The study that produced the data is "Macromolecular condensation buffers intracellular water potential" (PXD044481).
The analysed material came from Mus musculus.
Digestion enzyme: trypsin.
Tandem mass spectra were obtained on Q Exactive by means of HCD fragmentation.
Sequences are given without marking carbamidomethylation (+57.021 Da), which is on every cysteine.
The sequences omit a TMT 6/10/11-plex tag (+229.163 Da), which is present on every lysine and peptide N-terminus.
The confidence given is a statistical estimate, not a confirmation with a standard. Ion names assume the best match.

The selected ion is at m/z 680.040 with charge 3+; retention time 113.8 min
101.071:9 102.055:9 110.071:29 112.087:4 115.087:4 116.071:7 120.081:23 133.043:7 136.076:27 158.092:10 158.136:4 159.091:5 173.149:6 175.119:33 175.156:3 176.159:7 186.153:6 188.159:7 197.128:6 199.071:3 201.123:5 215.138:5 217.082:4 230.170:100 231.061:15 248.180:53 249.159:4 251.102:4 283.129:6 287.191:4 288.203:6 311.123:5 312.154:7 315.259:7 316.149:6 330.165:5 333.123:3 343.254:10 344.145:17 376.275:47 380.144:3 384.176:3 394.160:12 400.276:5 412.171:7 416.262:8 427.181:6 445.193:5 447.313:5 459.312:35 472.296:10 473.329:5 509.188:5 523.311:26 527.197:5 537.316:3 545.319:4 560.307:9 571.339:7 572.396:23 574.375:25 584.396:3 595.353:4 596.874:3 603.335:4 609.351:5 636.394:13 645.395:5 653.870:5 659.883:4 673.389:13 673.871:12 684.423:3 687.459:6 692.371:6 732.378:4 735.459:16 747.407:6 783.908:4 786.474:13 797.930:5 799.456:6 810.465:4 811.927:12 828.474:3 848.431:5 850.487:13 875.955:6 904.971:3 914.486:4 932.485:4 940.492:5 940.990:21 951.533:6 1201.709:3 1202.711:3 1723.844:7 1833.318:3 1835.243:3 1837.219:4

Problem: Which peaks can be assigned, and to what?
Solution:
175.119 → y1 +R
288.203 → y2 +L
416.262 → y3 +Q
692.371 → y5 +FE
653.870 → y8++ +KQE
783.908 → y10++ +ME
848.431 → y11++ +E
343.254 → b1 +L
472.296 → b2 +E
603.335 → b3 +M
732.378 → b4 +E
545.319 → b5++ +K
609.351 → b6++ +Q
673.871 → b7++ +E
747.407 → b8++ +F
811.927 → b9++ +E
875.955 → b10++ +Q
158.092 → y1-NH3
315.259 → a1
101.071 → Imm-Q
102.055 → Imm-E
112.087 → Imm-R-NH3
120.081 → Imm-F
230.170 → cleaved tag

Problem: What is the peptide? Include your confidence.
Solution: LEMEKQEFEQLR
P(correct): 99%
Likely co-fragmented peptide: GLCIIPTK (2+, m/z 680.43): y1 376.275, b2 400.276, b3 560.307, y3 574.375, b4 673.389, y4 687.459, b5 786.474